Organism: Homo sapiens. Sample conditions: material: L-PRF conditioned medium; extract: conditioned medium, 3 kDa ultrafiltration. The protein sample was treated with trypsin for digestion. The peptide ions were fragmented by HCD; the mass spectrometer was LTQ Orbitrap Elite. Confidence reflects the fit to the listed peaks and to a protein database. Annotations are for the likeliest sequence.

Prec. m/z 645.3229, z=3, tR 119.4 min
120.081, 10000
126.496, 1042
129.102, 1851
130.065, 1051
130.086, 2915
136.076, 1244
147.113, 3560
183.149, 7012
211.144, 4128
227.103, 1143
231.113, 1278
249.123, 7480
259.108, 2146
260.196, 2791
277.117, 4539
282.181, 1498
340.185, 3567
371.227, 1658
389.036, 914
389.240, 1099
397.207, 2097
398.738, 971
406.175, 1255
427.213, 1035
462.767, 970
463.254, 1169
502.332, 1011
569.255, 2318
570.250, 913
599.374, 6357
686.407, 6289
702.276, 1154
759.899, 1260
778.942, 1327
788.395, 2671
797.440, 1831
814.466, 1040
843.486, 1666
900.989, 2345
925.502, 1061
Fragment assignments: imm. F 120.081 | y1-H2O 129.102 | y1-NH3 130.086 | y1 147.113 | int PI-CO 183.149 | int PI 211.144 | a2 249.123 | b2-H2O 259.108 | y2 260.196 | b2 277.117 | int PIA 282.181 | int PIE 340.185 | y3-H2O 371.227 | y3 389.240 | int PIAD 397.207 | b3-H2O 406.175 | y8-NH3^2 463.254 | int PIADGD 569.255 | y5 599.374 | y6 686.407 | y7-NH3 797.440 | y7 814.466 | y8-NH3 925.502
Potential peptides:
1. EFFPIADGDQQSPIEIK - 99%
Precursor error: -0.0 ppm | Matched intensity: 78% | Bonds covered: 7 of 16 | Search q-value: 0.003 | Protein match: Carbonic anhydrase 13 (CA13, Q8N1Q1) | Organism: Homo sapiens | Observed mass: 1932.947 Da | Order not fixed by the main ion series: E1-F2, F3-Q10, P13-I14